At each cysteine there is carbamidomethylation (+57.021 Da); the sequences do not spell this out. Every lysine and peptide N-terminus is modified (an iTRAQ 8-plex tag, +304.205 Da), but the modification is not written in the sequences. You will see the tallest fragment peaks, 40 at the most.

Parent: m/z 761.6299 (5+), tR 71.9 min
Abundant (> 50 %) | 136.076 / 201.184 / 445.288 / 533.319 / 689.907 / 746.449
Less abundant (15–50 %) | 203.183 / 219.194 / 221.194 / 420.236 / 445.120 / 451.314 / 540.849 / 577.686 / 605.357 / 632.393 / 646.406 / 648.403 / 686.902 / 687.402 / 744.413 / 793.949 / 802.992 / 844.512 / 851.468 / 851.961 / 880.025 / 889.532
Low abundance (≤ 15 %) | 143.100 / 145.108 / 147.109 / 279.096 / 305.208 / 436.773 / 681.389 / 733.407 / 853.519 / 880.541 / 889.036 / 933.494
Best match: DLIQGKDLLTAYYDVDYEKNT(-h2o)K
Match confidence: 0.85
Alternatives: none of these (prob. 0.15)
Mods: dehydration on T21
Theoretical neutral mass: 3803.1068 Da
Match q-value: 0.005
From protein: Protein disulfide-isomerase A3 (Pdia3, P11598)
Position in protein: 253-274
Stretches of unproven order: Q4-K6, Y17-E18, N20-T21
Labelled peaks: 451.314 (y1); 648.403 (y3); 540.849 (y4++); 686.902 (y6++); 744.413 (y7++); 793.949 (y8++); 851.468 (y9++); 420.236 (b1); 533.319 (b2); 646.406 (b3); 632.393 (b6++); 689.907 (b7++); 746.449 (b8++); 802.992 (b9++); 853.519 (b10++); 889.036 (b11++); 681.389 (b7-NH3++); 844.512 (b10-H2O++); 880.025 (b11-H2O++); 279.096 (int YD); 605.357 (int GKD); 733.407 (int QGKD); 136.076 (immonium Y); 305.208 (cleaved tag); 687.402 (y6++ isotope); 851.961 (y9++ isotope); 880.541 (b11-H2O++ isotope); 889.532 (b11++ isotope)

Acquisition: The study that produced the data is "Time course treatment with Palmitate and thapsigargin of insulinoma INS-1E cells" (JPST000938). The sample was sourced from Rattus rattus. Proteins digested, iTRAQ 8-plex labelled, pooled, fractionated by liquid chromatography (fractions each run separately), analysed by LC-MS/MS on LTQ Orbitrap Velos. Recorded for this sample: material: INS-1E insulinoma cells; strain: INS-1E. Proteolysis was carried out with trypsin. Fragmentation by HCD; spectra measured on LTQ Orbitrap Velos.